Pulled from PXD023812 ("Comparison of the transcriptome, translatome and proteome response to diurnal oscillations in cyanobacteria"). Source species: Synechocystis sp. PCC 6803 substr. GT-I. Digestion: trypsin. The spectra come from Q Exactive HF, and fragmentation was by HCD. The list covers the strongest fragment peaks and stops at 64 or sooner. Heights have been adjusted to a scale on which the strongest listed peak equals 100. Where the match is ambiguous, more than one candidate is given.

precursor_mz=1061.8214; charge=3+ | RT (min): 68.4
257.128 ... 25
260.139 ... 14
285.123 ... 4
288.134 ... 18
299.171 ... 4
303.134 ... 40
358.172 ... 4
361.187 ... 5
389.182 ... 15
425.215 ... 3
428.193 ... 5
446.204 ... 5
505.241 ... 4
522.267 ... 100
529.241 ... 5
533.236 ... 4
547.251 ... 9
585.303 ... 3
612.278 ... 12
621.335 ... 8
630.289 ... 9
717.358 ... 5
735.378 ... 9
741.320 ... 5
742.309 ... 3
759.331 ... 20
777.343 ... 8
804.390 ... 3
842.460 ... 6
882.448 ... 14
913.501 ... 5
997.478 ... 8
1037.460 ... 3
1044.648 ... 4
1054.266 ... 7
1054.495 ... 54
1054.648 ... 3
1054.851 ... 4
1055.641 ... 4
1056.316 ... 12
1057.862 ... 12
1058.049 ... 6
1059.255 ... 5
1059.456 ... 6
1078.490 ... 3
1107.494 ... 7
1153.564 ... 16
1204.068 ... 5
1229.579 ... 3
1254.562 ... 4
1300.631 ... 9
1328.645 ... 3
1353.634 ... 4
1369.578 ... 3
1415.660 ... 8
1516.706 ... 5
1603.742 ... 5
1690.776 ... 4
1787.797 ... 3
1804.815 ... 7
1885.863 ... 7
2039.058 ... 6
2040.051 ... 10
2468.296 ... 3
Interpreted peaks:
  425.215 y3 +SYR
  522.267 y4 +P
  621.335 y5 +V
  735.378 y6 +N
  882.448 y7 +F
  997.478 y8 +D
  1054.495 y9 +G
  1153.564 y10 +V
  1300.631 y11 +F
  1415.660 y12 +D
  1516.706 y13 +T
  1603.742 y14 +S
  1690.776 y15 +S
  1804.815 y16 +N
  1204.068 y22²⁺
  288.134 b2 +(+26.02)-NF
  389.182 b3 +T
  446.204 b4 +G
  547.251 b5 +T
  777.343 b7 +TE
  1078.490 b10 +PGF
  505.241 y4-NH3
  1787.797 y16-NH3
  428.193 b4-H2O
  529.241 b5-H2O
  630.289 b6-H2O
  759.331 b7-H2O
  260.139 a2
  361.187 a3
Candidate sequences: {"(+26.02)-NFTGTTEPGFTSINSSTDFVGDFNVPSYR": "probable, 90%"}
Modifications: an acetaldehyde adduct on the N-terminus | Explained intensity: 61% | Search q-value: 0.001 | Taxon: Synechocystis sp. | Order taken from the database: N1-F2, T6-E7, P8-F10, T11-I13, S27-R29